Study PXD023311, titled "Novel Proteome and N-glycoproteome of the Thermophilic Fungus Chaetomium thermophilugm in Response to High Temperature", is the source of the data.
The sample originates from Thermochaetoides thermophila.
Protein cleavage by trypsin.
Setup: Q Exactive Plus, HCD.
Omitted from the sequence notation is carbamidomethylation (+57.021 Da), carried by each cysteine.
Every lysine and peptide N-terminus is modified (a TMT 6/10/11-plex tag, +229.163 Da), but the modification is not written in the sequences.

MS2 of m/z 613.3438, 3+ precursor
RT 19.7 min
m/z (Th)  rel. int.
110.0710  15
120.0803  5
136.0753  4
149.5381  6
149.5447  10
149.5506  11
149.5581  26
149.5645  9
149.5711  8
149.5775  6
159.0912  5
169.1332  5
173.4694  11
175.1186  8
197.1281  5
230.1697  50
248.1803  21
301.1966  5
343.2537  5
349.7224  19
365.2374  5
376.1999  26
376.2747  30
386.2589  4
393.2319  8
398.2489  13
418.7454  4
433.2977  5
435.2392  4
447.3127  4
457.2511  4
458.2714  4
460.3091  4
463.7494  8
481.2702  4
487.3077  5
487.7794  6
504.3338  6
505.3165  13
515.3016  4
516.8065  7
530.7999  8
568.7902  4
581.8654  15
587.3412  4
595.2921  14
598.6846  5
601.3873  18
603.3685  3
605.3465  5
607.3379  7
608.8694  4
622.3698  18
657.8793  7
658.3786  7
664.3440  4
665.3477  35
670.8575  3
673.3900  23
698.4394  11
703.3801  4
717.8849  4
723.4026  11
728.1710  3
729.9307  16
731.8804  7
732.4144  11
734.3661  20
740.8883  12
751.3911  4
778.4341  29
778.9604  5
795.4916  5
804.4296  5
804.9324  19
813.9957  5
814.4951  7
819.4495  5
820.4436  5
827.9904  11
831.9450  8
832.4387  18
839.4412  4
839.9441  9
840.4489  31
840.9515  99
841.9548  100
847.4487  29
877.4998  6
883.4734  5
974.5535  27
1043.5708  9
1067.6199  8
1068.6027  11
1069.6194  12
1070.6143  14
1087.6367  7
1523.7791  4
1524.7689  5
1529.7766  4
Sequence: YSDRIPVICEK
Confidence: 0.99
Modified residues: only the fixed ones; Formula: C76[13C]8H138N18[15N]2O23S; Theoretical neutral mass: 1837.0174 Da; Share of listed intensity explained: 34%; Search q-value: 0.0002; Protein: Autophagy-related protein (CTHT_0004990, G0RY09); Residues: 25-35; Observed mass: 1837.010 Da; Stretches of unproven order: S2-D3
Marked peaks: imm(Y) (136.0753), intact tag (230.1697), a1 (365.2374), b4^2 (376.1999), y1 (376.2747), b1 (393.2319), b6^2 (481.2702), y2-H2O (487.3077), y6^2 (487.7794), y2 (505.3165), b7^2 (530.7999), b8^2 (587.3412), b3 (595.2921), precursor-H2O^3 (607.3379), y8^2 (622.3698), y3 (665.3477), y10^2 (723.4026), b10^2 (731.8804), b4-NH3 (734.3661), b4 (751.3911), y4 (778.4341), b5-NH3 (847.4487), y5 (877.4998), y6 (974.5535), b7-NH3 (1043.5708), y7-H2O (1069.6194), y7-NH3 (1070.6143), y7 (1087.6367)